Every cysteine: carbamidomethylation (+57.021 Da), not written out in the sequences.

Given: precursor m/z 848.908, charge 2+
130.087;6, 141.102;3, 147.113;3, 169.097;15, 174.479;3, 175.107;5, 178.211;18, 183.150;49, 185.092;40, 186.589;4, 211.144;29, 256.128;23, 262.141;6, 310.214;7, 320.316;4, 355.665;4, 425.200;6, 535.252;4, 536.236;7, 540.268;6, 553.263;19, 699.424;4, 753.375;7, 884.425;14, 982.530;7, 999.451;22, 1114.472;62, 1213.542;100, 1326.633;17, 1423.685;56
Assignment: TTAPIVDDMSIQYDK
Certainty: 99%
Molecular formula: C73H117N17O27S; Theoretical neutral mass: 1695.8026 Da; Explained intensity: 92%; Cleavages seen: 11 of 14; Protein: Probable serine/threonine-protein kinase DDB_G0282963 isoform X7 (LOC113493021, A0A7E5VEB3); Protein positions: 638-652; Stretches of unproven order: T1-A3, S10-I11
Annotated peaks: 147.113 -> y1, 262.141 -> y2, 425.200 -> y3, 553.263 -> y4, 753.375 -> y6, 884.425 -> y7, 999.451 -> y8, 1114.472 -> y9, 1213.542 -> y10, 1326.633 -> y11, 1423.685 -> y12, 130.087 -> y1-17, 535.252 -> y4-18, 536.236 -> y4-17, 185.092 -> b2-18, 256.128 -> b3-18, 175.107 -> a2, 141.102 -> internal AP-28, 169.097 -> internal AP, 183.150 -> internal PI-28, 211.144 -> internal PI, 310.214 -> internal PIV, 540.268 -> internal PIVDD

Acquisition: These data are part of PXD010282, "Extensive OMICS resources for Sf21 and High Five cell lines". Species listed for the study: Spodoptera frugiperda and Trichoplusia ni. Sample conditions: strain: High Five; material: cells; extract: tryptic peptides, high pH reversed-phase prefractionated; method: MaxQuant Andromeda peak list, HCD FTMS. Enzyme: trypsin. Note that fragments of known charge are reported as if singly charged.